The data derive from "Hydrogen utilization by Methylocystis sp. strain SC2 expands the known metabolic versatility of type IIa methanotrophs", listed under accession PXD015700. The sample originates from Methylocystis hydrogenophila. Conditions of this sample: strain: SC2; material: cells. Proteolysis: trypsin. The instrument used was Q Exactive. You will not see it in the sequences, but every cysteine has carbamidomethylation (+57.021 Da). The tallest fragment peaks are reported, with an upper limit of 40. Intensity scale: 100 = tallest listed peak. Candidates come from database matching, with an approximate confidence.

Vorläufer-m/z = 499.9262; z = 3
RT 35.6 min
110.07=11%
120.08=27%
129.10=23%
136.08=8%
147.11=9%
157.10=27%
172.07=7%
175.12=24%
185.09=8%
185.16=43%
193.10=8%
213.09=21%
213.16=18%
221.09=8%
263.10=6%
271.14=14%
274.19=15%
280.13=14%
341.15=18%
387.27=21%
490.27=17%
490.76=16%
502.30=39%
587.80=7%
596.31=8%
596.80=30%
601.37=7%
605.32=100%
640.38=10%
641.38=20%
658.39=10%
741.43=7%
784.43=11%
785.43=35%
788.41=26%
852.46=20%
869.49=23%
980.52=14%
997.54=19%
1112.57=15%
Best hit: VGNPDQQTGVDIVR, probability 0.99
Modifications: none
Molecular formula: C62H104N20O23
Theoretical neutral mass: 1496.7583 Da
Explained intensity: 61%
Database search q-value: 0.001
Protein match: Chaperonin GroEL (groL, A0ABX6EJM1)
Precursor neutral mass: 1496.757 Da
Order taken from the database: V1-G2, P4-T8
Peaks accounted for: 175.12 [y1] | 274.19 [y2] | 387.27 [y3] | 502.30 [y4] | 601.37 [y5] | 658.39 [y6] | 157.10 [b2] | 271.14 [b3] | 640.38 [y6-H2O] | 741.43 [y7-H2O] | 869.49 [y8-H2O] | 997.54 [y9-H2O] | 1112.57 [y10-H2O] | 605.32 [y11-H2O++] | 129.10 [a2] | 172.07 [int. GN] | 185.09 [int. PD-CO] | 185.16 [int. IV-CO] | 213.09 [int. PD] | 213.16 [int. IV] | 341.15 [int. PDQ]